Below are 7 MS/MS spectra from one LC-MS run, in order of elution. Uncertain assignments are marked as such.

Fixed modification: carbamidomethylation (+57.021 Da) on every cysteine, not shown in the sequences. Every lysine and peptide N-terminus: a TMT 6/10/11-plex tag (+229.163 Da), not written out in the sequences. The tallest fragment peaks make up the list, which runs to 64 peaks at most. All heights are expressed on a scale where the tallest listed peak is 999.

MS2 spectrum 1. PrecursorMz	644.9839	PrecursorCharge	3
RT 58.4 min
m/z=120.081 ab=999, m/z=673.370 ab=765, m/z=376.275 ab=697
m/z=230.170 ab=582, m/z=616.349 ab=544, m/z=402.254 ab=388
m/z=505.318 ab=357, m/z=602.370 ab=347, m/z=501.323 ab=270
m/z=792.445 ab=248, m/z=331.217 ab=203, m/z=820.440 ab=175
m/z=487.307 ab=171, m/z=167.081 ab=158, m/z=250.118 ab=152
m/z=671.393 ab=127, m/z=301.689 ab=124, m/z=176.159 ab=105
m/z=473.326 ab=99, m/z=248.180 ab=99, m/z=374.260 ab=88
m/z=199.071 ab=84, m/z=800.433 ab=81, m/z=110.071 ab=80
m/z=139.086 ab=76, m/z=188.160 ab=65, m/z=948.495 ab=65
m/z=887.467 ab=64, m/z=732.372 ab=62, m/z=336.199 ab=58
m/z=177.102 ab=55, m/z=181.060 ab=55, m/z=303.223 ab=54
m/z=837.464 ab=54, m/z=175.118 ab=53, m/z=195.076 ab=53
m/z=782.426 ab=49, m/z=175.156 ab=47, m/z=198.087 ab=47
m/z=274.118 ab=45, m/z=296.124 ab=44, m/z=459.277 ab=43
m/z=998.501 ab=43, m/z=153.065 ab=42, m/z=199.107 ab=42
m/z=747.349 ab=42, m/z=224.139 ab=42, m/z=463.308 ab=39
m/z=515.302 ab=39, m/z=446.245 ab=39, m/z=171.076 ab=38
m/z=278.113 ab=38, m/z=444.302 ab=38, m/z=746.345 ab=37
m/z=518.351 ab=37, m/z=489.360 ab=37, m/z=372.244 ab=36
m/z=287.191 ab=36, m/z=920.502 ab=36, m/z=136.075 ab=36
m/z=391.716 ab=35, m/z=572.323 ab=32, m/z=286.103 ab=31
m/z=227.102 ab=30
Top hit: TAVDGFQSES[Phospho]PEK
Probability correct: 0.98
Precursor error: +0.8 ppm
Intensity explained: 76%
Backbone bonds with an ion: 10 of 12
Observed mass: 1931.930 Da
Explained peaks:
ion	m/z
immonium F	120.081
int(PE-28)	199.107
int(PE)	227.102
whole tag	230.170
y3(2+)	301.689
a1	303.223
b1	331.217
y4-98(2+)	336.199
a2	374.260
y1	376.275
b2	402.254
a3	473.326
y2-18	487.307
b3	501.323
y2	505.318
y3	602.370
b4	616.349
y4-98	671.393
b5	673.370
a6	792.445
y5-98	800.433
b6	820.440
y6-98	887.467
a7	920.502
b7	948.495

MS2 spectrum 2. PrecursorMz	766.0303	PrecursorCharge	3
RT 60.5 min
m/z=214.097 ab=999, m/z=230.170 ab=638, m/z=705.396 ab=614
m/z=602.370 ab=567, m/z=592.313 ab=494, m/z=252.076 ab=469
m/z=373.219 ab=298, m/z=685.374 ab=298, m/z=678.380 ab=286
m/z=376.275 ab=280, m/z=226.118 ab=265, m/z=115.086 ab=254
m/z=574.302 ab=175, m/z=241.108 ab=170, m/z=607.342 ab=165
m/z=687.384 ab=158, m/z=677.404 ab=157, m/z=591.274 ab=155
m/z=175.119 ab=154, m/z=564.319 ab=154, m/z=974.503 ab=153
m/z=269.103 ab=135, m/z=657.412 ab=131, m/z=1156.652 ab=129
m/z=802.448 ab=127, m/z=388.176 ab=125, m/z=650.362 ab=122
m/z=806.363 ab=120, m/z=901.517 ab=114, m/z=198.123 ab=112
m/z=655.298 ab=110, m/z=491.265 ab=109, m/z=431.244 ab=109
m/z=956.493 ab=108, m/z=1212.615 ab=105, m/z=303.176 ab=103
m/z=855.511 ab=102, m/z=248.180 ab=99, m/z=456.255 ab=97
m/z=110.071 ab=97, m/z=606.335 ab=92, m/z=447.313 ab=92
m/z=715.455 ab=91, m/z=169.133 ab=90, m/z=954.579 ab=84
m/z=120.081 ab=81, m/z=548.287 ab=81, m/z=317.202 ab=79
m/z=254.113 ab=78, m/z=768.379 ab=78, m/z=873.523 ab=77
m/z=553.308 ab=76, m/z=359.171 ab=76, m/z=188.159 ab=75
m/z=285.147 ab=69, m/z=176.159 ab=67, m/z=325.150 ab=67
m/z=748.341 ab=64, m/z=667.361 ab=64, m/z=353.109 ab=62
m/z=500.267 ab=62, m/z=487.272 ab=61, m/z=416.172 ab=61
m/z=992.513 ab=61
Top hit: SSSTLPVPQPSS[Phospho]APPT[Phospho]PTR
Probability correct: 0.50
Not ruled out: SSSTLPVPQPS[Phospho]SAPPT[Phospho]PTR (0.45)
Too few site-determining ions to place the modification firmly.
Observed mass: 2295.069 Da
Explained peaks, assuming the first:
ion	m/z
y1	175.119
whole tag	230.170
b1	317.202
y3	373.219
y4-98	456.255
b3	491.265
y5-98	553.308
a4	564.319
b4-18	574.302
b4	592.313
y6-98	650.362
a5	677.404
b5-18	687.384
b5	705.396
y6	748.341
b6	802.448
a7	873.523
b7	901.517

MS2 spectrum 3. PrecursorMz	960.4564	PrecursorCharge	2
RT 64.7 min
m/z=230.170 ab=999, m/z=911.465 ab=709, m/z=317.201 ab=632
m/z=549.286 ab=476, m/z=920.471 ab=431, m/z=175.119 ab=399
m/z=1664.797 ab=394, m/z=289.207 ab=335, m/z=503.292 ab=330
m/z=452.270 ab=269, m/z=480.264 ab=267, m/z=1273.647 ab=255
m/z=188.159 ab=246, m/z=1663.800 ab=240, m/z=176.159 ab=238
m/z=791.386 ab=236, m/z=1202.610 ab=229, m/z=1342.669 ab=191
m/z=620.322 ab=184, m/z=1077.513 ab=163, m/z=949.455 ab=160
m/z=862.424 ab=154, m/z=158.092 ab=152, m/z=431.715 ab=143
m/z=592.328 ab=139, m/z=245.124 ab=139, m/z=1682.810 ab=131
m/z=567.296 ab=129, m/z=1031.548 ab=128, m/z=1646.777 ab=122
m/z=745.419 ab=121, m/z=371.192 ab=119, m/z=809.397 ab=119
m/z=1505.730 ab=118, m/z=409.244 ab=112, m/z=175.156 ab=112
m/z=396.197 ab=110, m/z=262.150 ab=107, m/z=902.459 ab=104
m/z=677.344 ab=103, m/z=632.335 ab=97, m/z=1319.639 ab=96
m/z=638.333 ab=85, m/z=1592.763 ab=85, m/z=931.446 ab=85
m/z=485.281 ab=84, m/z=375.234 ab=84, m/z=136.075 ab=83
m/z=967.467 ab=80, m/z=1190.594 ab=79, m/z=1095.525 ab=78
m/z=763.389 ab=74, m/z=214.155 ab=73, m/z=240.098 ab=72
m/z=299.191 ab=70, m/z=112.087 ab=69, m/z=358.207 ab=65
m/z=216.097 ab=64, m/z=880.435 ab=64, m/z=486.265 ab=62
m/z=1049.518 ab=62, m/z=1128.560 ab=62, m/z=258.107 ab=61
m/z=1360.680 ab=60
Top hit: SYS[Phospho]AGNASQLEQLSR
Probability correct: 0.99
Precursor error: -0.3 ppm
Intensity explained: 69%
Backbone bonds with an ion: 11 of 14
Observed mass: 1918.898 Da
Explained peaks:
ion	m/z
immonium R-17	112.087
immonium Y	136.075
y1-17	158.092
y1	175.119
int(SQ)	216.097
whole tag	230.170
int(EQ-18)	240.098
y2-17	245.124
int(EQ)	258.107
y2	262.150
a1	289.207
b1	317.201
y3-17	358.207
int(QLE)	371.192
y3	375.234
a2	452.270
b2	480.264
y4-18	485.281
y4-17	486.265
y4	503.292
b3-98	549.286
b4-98	620.322
y5	632.335
b5-98	677.344
y6	745.419
b6-98	791.386
b7-98	862.424
parent-98(2+)	911.465
b8-98	949.455
y9	1031.548
b9-98	1077.513
y10-17	1128.560
b10-98	1190.594
y11	1202.610
y12	1273.647
b11-98	1319.639
y13-98	1342.669
y14-98	1505.730

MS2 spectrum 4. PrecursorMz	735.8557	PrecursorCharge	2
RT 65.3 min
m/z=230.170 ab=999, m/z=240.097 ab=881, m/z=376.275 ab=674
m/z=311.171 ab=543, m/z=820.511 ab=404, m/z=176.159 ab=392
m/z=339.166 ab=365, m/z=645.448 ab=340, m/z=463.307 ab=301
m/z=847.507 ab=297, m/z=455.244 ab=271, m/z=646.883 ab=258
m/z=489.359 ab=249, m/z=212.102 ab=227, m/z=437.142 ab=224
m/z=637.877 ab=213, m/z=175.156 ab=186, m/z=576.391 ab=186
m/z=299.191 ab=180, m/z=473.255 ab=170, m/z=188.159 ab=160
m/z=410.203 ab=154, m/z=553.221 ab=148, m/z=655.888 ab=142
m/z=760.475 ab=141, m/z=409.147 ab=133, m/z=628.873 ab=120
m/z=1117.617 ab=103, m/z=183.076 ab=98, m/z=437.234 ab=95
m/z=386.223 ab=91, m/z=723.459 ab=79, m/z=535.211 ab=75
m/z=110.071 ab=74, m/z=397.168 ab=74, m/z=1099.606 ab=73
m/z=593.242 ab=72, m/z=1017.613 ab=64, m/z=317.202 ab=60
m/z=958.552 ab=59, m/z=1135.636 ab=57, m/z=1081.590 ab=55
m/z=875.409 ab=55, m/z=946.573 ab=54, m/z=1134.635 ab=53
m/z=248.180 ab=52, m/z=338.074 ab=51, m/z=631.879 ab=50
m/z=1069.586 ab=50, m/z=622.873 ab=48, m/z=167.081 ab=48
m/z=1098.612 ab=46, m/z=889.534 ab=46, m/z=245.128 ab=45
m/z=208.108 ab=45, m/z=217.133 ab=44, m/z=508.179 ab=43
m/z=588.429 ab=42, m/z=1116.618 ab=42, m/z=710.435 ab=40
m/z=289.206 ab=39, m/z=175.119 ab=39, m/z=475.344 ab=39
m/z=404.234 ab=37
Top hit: S[Phospho]SS[Phospho]PFLSK
Probability correct: 0.70
Not ruled out: SS[Phospho]S[Phospho]PFLSK (0.25)
Too few site-determining ions to place the modification firmly.
Observed mass: 1469.697 Da
Explained peaks, assuming the first:
ion	m/z
whole tag	230.170
y1	376.275
b2-98	386.223
b1	397.168
y2	463.307
b3-98	553.221
y3	576.391
y4	723.459
y5	820.511
y6-98	889.534

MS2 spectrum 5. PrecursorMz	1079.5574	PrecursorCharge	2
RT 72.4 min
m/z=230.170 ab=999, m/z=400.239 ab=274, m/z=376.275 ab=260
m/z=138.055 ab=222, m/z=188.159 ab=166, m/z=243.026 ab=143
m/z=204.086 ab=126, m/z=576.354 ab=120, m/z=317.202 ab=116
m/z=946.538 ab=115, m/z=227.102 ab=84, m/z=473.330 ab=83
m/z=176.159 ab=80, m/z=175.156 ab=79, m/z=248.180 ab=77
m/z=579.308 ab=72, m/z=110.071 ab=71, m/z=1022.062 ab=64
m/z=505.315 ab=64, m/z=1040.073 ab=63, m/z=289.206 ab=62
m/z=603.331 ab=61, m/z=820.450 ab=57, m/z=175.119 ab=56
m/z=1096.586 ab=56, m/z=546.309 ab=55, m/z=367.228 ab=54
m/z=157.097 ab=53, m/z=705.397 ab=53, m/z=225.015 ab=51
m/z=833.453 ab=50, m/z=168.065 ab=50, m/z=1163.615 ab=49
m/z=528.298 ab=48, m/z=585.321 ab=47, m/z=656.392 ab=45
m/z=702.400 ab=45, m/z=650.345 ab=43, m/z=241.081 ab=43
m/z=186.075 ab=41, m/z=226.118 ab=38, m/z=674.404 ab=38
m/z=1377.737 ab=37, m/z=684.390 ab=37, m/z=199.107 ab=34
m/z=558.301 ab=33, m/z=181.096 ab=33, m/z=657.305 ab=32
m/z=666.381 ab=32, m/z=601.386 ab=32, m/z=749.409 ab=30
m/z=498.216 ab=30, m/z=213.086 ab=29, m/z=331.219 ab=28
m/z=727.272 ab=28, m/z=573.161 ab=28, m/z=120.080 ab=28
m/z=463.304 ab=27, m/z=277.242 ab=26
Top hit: STQGVT[Phospho]LTDLQEAEK
Probability correct: 0.65
Not ruled out: STQGVTLT[Phospho]DLQEAEK (0.25)
Too few site-determining ions to place the modification firmly.
Observed mass: 2157.100 Da
Explained peaks, assuming the first:
ion	m/z
whole tag	230.170
a1	289.206
b1	317.202
y1	376.275
b2-18	400.239
y2	505.315
b3-18	528.298
b3	546.309
y3	576.354
b4-18	585.321
b4	603.331
a5	674.404
b5-18	684.390
b5	702.400
y4	705.397
y5	833.453
y6	946.538

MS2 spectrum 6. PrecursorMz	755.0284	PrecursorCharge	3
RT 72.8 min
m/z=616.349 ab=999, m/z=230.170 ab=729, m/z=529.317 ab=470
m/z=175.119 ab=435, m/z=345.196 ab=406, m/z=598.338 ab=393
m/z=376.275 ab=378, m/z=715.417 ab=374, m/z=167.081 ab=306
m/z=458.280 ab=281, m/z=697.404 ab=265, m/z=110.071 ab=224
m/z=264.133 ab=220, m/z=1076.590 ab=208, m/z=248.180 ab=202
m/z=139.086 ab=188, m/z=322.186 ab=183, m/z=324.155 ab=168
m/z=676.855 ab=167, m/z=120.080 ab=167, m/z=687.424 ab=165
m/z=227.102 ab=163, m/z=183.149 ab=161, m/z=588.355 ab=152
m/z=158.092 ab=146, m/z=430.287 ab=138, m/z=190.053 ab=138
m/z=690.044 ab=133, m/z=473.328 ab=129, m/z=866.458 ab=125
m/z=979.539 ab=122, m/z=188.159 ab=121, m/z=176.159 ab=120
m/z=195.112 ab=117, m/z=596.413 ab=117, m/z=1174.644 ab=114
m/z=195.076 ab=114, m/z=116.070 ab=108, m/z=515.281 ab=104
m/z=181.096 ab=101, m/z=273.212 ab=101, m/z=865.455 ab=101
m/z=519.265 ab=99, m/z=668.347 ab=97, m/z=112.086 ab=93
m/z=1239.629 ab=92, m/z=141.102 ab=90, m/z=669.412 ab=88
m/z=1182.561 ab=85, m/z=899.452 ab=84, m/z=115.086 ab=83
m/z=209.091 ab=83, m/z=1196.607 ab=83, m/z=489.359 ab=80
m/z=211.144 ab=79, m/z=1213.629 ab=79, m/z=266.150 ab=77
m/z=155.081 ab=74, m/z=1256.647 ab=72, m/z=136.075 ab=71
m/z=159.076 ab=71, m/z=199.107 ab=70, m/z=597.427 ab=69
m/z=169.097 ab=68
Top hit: DLASVPPELTAS[Phospho]RQS[Phospho]FR
Probability correct: 0.55
Not ruled out: DLASVPPELT[Phospho]ASRQS[Phospho]FR (0.30); DLASVPPELT[Phospho]AS[Phospho]RQSFR (0.10)
Too few site-determining ions to place the modification firmly.
Observed mass: 2262.063 Da
Explained peaks, assuming the first:
ion	m/z
immonium R-17	112.086
immonium F	120.080
y1-17	158.092
y1	175.119
whole tag	230.170
y2	322.186
int(PPE)	324.155
b1	345.196
a2	430.287
b2	458.280
y4-98	519.265
b3	529.317
a4	588.355
b4-18	598.338
b4	616.349
a5	687.424
b5-18	697.404
b5	715.417

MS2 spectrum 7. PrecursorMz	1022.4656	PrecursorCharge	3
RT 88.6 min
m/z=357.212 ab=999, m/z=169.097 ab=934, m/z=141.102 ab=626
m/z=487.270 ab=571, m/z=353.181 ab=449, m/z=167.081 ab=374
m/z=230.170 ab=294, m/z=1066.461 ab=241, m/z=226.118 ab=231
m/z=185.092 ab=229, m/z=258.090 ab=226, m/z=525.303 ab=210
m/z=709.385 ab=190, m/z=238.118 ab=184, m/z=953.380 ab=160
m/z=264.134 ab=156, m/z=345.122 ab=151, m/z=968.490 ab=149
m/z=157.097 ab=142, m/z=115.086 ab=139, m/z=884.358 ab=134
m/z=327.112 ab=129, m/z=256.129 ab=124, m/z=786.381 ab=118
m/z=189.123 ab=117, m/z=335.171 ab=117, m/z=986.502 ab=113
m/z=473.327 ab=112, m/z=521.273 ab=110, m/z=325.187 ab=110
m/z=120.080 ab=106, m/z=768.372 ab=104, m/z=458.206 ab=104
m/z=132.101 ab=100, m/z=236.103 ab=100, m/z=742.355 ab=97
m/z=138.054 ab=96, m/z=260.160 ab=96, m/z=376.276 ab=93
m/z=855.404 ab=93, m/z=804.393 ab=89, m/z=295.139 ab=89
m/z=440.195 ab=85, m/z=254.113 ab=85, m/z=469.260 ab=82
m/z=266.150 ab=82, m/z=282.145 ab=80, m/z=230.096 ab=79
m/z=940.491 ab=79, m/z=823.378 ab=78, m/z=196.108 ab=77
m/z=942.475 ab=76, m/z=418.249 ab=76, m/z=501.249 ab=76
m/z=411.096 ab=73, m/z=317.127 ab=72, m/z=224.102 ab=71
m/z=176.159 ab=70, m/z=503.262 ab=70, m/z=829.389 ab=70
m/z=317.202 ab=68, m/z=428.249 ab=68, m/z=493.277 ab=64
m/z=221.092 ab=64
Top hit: STS[Phospho]PSDSLPCSLAGSPAPS[Phospho]PAPSPAPAGL
Probability correct: 0.50
Not ruled out: STS[Phospho]PSDSLPCSLAGS[Phospho]PAPSPAPSPAPAGL (0.15); STS[Phospho]PSDS[Phospho]LPCSLAGSPAPSPAPSPAPAGL (0.10); none of these (0.25)
Too few site-determining ions to place the modification firmly.
Observed mass: 3064.375 Da
Explained peaks, assuming the first:
ion	m/z
y1	132.101
y2	189.123
int(PAG)	226.118
whole tag	230.170
int(SPA-18)	238.118
int(SPA)	256.129
y3	260.160
int(PSP-18)	264.134
int(PAP)	266.150
int(PSP)	282.145
b1	317.202
int(PCS-18)	327.112
int(PCS)	345.122
int(SPAP)	353.181
y4	357.212
b2	418.249
y5	428.249
int(SLPC)	458.206
b3-98	487.270
int(PAPSPA)	521.273
y6	525.303
y8	709.385
b6-98	786.381
b6	884.358
b7-18	953.380
b8-98	986.502
b8-18	1066.461

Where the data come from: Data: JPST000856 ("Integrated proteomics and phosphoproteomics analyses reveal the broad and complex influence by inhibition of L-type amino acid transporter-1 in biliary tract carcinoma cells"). Source organism: Homo sapiens. The sample: strain: KKU-100; material: biliary tract cancer cells; extract: IMAC phosphopeptide enrichment. Enzymatic digestion was performed using trypsin. Source instrument: Q Exactive.